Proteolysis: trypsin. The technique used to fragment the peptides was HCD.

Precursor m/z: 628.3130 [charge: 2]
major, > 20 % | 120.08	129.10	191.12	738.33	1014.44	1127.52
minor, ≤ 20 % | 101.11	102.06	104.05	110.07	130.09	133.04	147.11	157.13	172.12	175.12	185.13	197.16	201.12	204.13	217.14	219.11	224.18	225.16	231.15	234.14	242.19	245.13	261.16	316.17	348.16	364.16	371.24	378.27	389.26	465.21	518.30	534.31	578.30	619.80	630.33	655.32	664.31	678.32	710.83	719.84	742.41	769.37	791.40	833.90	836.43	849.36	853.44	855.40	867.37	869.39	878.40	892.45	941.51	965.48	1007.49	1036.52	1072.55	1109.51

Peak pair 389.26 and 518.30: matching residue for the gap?
The step is 129.04; glutamate (E) has residue mass 129.04 and matches it.

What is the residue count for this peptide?
10 amino acid residues.

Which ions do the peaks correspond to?
147.11 is y_1; 204.13 is y_2; 364.16 is y_3; 465.21 is y_4; 578.30 is y_5; 738.33 is y_6; 867.37 is y_7; 1014.44 is y_8; 1127.52 is y_9; 242.19 is b_2; 389.26 is b_3; 518.30 is b_4; 678.32 is b_5; 791.40 is b_6; 892.45 is b_7; 1109.51 is b_9; 129.10 is y_1-18; 130.09 is y_1-17; 849.36 is y_7-18; 224.18 is b_2-18; 225.16 is b_2-17; 371.24 is b_3-18; 101.11 is a_1; 619.80 is p-17^2+; 102.06 is immonium E; 120.08 is immonium F; 133.04 is immonium C(cam)

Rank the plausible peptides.
KLFEC(cam)LTC(cam)GK (99%)